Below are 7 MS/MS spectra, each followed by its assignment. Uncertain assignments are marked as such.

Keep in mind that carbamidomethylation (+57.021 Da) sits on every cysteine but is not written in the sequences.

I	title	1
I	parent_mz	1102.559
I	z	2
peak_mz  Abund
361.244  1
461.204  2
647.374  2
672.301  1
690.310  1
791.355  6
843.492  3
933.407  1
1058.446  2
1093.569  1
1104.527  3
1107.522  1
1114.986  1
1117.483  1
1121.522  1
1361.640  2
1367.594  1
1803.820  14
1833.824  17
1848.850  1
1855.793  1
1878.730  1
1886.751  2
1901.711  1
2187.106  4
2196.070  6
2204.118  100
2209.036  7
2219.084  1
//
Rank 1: DVVM[Oxidation]TQTPASVSEPVGGTATIK - 0.40; else something unlisted - 0.60
Assignments:
361.244  y3+
647.374  y7+
843.492  y9+
461.204  b4+
690.310  b6+
791.355  b7+
1361.640  b13+
672.301  b6-H2O+
1093.569  precursor-H2O++
2204.118  precursor+

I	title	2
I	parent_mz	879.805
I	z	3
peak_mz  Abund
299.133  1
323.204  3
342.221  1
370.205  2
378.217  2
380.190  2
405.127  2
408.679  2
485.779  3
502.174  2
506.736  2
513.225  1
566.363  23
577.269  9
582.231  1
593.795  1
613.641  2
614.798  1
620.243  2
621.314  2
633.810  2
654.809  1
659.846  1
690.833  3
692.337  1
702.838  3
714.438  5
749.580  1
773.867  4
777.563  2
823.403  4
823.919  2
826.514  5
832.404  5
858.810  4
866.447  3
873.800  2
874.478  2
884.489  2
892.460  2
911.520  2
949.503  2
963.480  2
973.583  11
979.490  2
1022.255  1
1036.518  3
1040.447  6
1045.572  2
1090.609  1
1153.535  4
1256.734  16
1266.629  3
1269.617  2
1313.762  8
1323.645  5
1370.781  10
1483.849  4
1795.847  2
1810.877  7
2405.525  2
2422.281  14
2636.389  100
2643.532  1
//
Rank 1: VLADLKVQLYAKFGSNINLEADES - 0.25; else something unlisted - 0.75
Assignments:
874.478  b16++
873.800  precursor-H2O+++

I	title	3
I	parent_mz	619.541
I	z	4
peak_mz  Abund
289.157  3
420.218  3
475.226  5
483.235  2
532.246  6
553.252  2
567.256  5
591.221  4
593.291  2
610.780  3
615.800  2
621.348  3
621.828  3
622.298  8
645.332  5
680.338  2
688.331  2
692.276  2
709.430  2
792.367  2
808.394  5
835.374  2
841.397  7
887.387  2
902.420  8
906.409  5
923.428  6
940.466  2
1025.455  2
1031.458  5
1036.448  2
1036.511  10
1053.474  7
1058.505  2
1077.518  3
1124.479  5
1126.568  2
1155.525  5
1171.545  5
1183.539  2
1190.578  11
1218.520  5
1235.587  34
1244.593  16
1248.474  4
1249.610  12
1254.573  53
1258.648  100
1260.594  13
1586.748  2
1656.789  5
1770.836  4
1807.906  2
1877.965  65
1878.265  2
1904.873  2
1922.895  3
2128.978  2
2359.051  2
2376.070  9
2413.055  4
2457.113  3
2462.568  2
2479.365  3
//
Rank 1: VGMAGHPGLSQHLQDGAGGTEGEGGR - 0.45; else something unlisted - 0.55
Assignments:
475.226  y5+
1922.895  y20+
2376.070  y25+
553.252  b6+
1656.789  b17+
1770.836  b19+
1904.873  y20-H2O+
2359.051  y25-NH3+
1155.525  b12-NH3+

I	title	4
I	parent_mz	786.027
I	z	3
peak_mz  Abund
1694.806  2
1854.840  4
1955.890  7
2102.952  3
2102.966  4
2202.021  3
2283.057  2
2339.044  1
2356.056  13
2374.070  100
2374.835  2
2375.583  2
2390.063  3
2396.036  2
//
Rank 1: GD[Dehydrated]VFTCSVMHEALHNHYTQK - 0.35; else something unlisted - 0.65
Assignments:
1694.806  y14+
1854.840  y15+
1955.890  y16+
2102.952  y17+
2202.021  y18+
2356.056  precursor+

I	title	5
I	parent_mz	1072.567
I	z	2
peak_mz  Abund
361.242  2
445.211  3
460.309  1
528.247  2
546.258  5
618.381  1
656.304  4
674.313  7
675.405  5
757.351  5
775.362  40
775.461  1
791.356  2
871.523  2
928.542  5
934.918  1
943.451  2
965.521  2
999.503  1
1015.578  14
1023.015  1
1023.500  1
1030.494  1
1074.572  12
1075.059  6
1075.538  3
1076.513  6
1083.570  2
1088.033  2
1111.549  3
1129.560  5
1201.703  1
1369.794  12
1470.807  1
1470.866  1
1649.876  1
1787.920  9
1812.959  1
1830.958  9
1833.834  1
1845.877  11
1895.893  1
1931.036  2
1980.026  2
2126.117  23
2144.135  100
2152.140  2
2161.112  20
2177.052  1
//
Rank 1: DVVMTQTPASVSGPVGGTVTIK - 0.75; else something unlisted - 0.25
Assignments:
361.242  y3+
460.309  y4+
618.381  y6+
675.405  y7+
871.523  y9+
928.542  y10+
1015.578  y11+
1470.807  y16+
1830.958  y19+
965.521  y20++
445.211  b4+
546.258  b5+
674.313  b6+
775.362  b7+
943.451  b9+
1030.494  b10+
1129.560  b11+
1812.959  y19-H2O+
528.247  b5-H2O+
656.304  b6-H2O+
757.351  b7-H2O+
1111.549  b11-H2O+
1980.026  b21-H2O+
2144.135  precursor+

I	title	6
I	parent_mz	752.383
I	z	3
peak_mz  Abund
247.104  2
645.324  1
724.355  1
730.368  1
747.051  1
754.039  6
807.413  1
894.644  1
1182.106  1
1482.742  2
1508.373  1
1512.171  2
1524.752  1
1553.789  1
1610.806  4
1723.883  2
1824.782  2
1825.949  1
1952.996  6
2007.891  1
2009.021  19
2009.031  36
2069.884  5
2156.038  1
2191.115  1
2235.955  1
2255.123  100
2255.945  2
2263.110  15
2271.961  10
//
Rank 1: VM[Oxidation]PSTLGASPAKPNSAPSGPSSAK - 0.90
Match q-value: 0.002
Assignments:
730.368  y8+
1482.742  y16+
1553.789  y17+
1610.806  y18+
1723.883  y19+
2009.031  y22+
2156.038  y23+
645.324  b6+
2255.123  precursor+

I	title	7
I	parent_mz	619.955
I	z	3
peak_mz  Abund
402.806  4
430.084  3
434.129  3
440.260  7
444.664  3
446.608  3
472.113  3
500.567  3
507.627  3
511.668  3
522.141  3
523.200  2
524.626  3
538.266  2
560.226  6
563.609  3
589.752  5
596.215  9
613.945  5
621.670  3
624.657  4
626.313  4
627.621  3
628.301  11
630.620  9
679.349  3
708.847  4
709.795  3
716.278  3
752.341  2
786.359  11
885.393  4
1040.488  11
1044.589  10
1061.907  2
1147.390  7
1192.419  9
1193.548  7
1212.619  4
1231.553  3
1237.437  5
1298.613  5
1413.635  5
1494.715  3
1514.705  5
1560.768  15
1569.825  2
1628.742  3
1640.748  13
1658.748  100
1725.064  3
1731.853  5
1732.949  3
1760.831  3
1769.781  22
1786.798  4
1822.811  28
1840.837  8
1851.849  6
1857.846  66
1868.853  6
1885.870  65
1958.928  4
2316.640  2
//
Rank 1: AQSGTDSS[Phospho]PEHKIPAPR - 0.75; else AQSGTDS[Phospho]SPEHKIPAPR - 0.25
The doubt is over which residue is modified.
Assignments (first sequence):
440.260  y4+
1044.589  y9+
1298.613  y11+
1413.635  y12+
1514.705  y13+
786.359  y14++
1658.748  y15+
1786.798  y16+
560.226  b6+
709.795  b13++
1560.768  y15-H3PO4+
1640.748  y15-H2O+
1769.781  y16-NH3+
885.393  y16-NH3++
716.278  b8-H3PO4+
613.945  precursor-H2O+++
1857.846  precursor+

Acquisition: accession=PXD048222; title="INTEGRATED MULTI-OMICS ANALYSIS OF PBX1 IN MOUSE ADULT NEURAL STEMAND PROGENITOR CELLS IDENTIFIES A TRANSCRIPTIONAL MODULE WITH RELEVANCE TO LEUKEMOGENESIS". This sample is of Mus musculus origin. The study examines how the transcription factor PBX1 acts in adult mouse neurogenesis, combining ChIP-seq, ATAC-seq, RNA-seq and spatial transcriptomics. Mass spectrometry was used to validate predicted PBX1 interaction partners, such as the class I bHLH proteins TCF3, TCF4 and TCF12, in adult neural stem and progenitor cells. The digesting enzyme was trypsin. Run on timsTOF Pro 2. Fragment peaks have been charge-reduced to 1+ wherever their charge could be determined.